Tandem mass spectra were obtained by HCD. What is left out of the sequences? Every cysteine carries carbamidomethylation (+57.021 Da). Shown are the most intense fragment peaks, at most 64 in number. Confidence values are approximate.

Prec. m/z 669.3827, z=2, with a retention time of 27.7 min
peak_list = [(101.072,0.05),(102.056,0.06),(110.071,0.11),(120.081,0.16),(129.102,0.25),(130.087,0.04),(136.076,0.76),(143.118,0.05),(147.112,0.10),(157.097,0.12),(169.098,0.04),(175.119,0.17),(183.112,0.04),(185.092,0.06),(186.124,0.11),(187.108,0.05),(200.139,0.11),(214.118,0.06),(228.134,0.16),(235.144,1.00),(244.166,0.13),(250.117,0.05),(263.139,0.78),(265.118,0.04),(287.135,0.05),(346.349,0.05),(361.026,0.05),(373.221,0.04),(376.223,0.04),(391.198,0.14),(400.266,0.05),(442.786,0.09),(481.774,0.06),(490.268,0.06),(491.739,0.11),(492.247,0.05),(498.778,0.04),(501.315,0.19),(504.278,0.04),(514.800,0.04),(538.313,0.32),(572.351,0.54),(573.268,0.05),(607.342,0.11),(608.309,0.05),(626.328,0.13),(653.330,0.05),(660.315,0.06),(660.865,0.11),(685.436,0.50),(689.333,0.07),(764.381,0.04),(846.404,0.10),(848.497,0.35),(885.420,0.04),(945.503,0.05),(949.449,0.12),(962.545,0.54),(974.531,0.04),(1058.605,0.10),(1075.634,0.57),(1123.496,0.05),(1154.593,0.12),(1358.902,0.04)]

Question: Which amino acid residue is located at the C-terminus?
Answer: Lysine, symbol K.

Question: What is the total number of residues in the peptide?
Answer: Number of residues: 11.

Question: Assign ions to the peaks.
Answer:
m/z 235.144: a2
m/z 263.139: b2
m/z 136.076: immonium Y
m/z 1075.634: y9
m/z 572.351: y5
m/z 962.545: y8
m/z 685.436: y6
m/z 848.497: y7
m/z 538.313: y9^2
m/z 129.102: y1-H2O
m/z 501.315: y4
m/z 228.134: internal-LN
m/z 391.198: internal-LNY
m/z 244.166: y2
m/z 200.139: internal-LN-CO
m/z 660.865: parent-NH3^2
m/z 147.112: y1
m/z 1058.605: y9-NH3
m/z 481.774: y8^2
m/z 490.268: b4
m/z 653.330: b5
m/z 400.266: y3
m/z 130.087: y1-NH3
m/z 376.223: b3
m/z 504.278: internal-LNYL

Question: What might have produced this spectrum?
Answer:
- YVLNYLATRPK: almost certain, 99%

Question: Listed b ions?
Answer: b2, b3, b4 and b5.

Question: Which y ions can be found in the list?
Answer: y1, y2, y3, y4, y5, y6, y7, y8 and y9.

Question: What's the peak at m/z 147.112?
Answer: m/z 147.112 = y1; the last residue (K), charge 1+.